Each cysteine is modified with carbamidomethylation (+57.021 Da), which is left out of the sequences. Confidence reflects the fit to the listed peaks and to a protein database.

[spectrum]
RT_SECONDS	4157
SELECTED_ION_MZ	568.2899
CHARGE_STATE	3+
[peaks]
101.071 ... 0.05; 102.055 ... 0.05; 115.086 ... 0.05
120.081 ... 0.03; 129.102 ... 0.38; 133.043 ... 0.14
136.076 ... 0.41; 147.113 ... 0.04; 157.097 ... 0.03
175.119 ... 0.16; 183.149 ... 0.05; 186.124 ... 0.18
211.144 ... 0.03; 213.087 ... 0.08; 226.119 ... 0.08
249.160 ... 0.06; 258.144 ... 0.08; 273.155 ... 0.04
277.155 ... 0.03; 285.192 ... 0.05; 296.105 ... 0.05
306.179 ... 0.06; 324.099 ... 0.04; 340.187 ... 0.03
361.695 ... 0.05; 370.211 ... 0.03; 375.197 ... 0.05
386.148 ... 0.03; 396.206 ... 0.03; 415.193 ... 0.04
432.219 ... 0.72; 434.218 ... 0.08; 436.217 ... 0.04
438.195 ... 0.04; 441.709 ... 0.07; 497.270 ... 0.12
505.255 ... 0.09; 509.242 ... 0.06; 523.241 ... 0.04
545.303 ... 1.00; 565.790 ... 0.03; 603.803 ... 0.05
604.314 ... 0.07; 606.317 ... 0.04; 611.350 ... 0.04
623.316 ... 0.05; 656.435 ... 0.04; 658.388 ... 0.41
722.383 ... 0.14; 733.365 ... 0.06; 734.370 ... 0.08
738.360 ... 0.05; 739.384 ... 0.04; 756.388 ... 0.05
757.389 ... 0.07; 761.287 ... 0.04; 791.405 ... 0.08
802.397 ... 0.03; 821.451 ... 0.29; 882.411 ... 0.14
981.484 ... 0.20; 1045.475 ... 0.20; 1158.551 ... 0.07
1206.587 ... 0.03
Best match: VGKPDPQCYILGAER
ID confidence: fair, 65%
Close rivals: VGKPDPQCYIIGAER [speculative, 35%]
Observed mass: 1701.848 Da
Fragment assignments under the best match:
Imm-Q	101.07
Imm-E	102.06
a_2	129.10
Imm-C(cam)	133.04
Imm-Y	136.08
b_2	157.10
y_1	175.12
int GK	186.12
int PD	213.09
int PQ	226.12
int YI-28	249.16
y_5^2+	273.16
int YI	277.16
b_3	285.19
int CY-28	296.11
int CY	324.10
b_7^2+	361.70
y_3	375.20
int PQC	386.15
y_4-17	415.19
y_4	432.22
int PDPQ	438.20
b_8^2+	441.71
b_5	497.27
b_9^2+	523.24
y_5	545.30
y_10^2+	603.80
y_6	658.39
b_7	722.38
int PDPQCY	761.29
y_14^2+	802.40
y_7	821.45
b_8	882.41
y_8	981.48
b_9	1045.48
b_10	1158.55
y_10	1206.59
Likely co-fragmented peptide: EAEKAVGAPIEVAGMAR, 3+, precursor 566.97. Ions: y_4 434.22, y_5 505.26, y_7 733.37, b_8 756.39

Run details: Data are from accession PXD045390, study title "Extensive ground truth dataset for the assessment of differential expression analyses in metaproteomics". The proteins were cleaved with trypsin. Precursors were fragmented using HCD; instrument: Orbitrap Exploris 480.